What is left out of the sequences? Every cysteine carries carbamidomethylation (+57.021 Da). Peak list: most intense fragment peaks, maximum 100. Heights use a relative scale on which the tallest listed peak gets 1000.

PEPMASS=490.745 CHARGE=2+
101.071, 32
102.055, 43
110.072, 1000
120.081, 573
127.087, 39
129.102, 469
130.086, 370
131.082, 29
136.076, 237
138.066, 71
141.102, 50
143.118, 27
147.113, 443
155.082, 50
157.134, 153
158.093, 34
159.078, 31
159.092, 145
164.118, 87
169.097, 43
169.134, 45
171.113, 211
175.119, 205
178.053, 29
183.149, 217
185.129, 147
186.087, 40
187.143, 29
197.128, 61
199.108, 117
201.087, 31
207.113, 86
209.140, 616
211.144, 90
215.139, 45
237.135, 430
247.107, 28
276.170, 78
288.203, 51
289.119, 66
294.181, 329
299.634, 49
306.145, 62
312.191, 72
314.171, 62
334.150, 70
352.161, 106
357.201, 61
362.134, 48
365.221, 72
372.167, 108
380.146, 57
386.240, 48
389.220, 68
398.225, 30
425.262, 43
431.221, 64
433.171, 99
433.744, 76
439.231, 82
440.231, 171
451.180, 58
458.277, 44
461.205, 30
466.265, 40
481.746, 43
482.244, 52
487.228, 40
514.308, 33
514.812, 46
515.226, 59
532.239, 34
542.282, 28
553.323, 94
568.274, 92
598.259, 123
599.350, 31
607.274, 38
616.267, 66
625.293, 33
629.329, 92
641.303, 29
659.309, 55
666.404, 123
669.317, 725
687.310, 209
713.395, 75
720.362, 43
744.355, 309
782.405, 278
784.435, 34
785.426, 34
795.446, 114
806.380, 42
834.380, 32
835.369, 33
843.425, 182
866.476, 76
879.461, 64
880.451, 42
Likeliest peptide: HVDYTAFK
Estimated probability: 0.99
PTMs: none
Calculated mass: 979.4763 Da
Cleavages seen: 7 of 7
Source protein: Lipoprotein (C7S16_3770, A0AAW9D4R8)
Location: 28-35
Protein's organism: Burkholderia thailandensis
Measured neutral mass: 979.475 Da
Interpreted peaks: imm H at 110.07 | a2 at 209.14 | imm F at 120.08 | y1-H2O at 129.10 | y1 at 147.11 | b2 at 237.14 | y1-NH3 at 130.09 | y2 at 294.18 | y6 at 744.36 | imm Y at 136.08 | b6 at 687.31 | y7 at 843.43 | b5-H2O at 598.26 | b3 at 352.16 | y5 at 629.33 | y2-H2O at 276.17 | y3 at 365.22 | b3-H2O at 334.15 | b5 at 616.27 | b4 at 515.23 | internal-DYTA at 451.18 | internal-DYT at 380.15 | parent-H2O++ 13C at 482.24 | b5-H2O++ at 299.63 | internal-DYT-H2O at 362.13 | parent-H2O++ at 481.75 | a7 at 806.38 | y4 at 466.27 | a4 at 487.23 | b7 at 834.38

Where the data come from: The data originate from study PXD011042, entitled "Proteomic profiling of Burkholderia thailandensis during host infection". Species listed for the study: Homo sapiens and Burkholderia thailandensis. The study applies BONCAT labelling (azidonorleucine incorporated through an engineered methionyl-tRNA synthetase, then biotin click chemistry and streptavidin enrichment) to Burkholderia thailandensis. It profiles the bacterial proteome during infection of A549 human lung epithelial cells and compares it with bacterial monoculture in LB. Input lysates and enriched eluates were analysed, with three biological replicates per condition for the quantitative comparison. The sample: extract: total lysate (input); fraction: gel band 10. The peptides result from digestion with trypsin. Spectra were acquired on Q Exactive.